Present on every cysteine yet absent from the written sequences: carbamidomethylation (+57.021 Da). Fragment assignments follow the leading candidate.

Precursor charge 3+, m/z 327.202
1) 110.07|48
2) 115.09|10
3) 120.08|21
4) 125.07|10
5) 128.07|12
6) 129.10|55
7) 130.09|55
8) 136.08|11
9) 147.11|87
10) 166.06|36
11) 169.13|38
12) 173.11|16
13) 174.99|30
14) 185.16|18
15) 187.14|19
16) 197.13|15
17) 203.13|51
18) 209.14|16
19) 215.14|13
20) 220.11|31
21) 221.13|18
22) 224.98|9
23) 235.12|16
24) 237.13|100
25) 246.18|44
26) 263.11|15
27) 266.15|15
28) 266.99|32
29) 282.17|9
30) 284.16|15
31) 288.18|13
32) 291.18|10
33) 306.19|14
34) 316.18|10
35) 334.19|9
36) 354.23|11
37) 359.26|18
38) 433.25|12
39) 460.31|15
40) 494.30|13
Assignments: b2 (237.13), y1 (147.11), y1-18 (129.10), y1-17 (130.09), imm H (110.07), y2 (246.18), int PV-28 (169.13), int TL-28 (187.14), y3 (359.26), a2 (209.14), int HP (235.12), int PVS-18 (266.15), int PV (197.13), int PVS (284.16), y4 (460.31), a3 (306.19), int TL (215.14), b4 (433.25), b3-18 (316.18), b3 (334.19)
Assignment: VHPVSTLVK
P(correct): 99%
Modifications: none
Calculated monoisotopic mass: 978.5862 Da
Share of listed intensity explained: 62%
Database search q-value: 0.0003
Measured neutral mass: 978.584 Da
Order taken from the database: V1-H2

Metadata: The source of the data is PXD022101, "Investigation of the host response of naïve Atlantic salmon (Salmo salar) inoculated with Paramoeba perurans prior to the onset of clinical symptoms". The sample comes from Salmo salar. The sample: material: blood serum. Digestion of the proteins employed trypsin. Setup: Q Exactive, HCD.